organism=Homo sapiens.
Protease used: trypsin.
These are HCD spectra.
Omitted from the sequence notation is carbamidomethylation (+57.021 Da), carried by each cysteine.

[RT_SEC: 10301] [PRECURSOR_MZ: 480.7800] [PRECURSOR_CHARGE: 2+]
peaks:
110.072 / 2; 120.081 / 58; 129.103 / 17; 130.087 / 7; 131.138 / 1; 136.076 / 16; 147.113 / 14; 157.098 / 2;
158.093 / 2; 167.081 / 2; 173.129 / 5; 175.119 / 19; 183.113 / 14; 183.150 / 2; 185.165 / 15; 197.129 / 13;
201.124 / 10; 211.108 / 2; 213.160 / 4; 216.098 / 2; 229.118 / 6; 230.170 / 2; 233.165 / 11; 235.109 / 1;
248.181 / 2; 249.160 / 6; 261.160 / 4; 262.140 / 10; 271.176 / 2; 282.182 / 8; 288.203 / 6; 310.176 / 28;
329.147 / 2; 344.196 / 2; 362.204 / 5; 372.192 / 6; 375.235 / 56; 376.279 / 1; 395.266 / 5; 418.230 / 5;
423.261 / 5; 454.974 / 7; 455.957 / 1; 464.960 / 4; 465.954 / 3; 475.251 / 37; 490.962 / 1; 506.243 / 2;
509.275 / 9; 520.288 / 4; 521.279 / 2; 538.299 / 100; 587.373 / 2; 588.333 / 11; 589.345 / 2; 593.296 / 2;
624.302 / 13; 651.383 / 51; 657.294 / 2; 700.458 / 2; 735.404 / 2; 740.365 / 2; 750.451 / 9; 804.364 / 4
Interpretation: [Gln->pyro-Glu]-QVVLYSIR
Chance of being right: 0.99
Theoretical neutral mass: 959.5440 Da | Explained intensity: 55% | Backbone bonds with an ion: 6 of 7 | From protein: Protein FAM91A1 (FAM91A1, Q658Y4) | Position in protein: 36-43 | Species: Homo sapiens | Neutral mass: 959.545 Da | Order not fixed by the main ion series: Q1-V2
Fragment matches: 538.30 -> y4; 375.24 -> y3; 651.38 -> y5; 310.18 -> b3; 175.12 -> y1; 136.08 -> imm(Y); 185.17 -> internal VL-CO; 183.11 -> a2; 201.12 -> internal SI; 750.45 -> y6; 282.18 -> a3; 288.20 -> y2; 173.13 -> internal SI-CO; 395.27 -> a4; 423.26 -> b4; 520.29 -> y4-H2O; 213.16 -> internal VL; 271.18 -> y2-NH3; 158.09 -> y1-NH3; 211.11 -> b2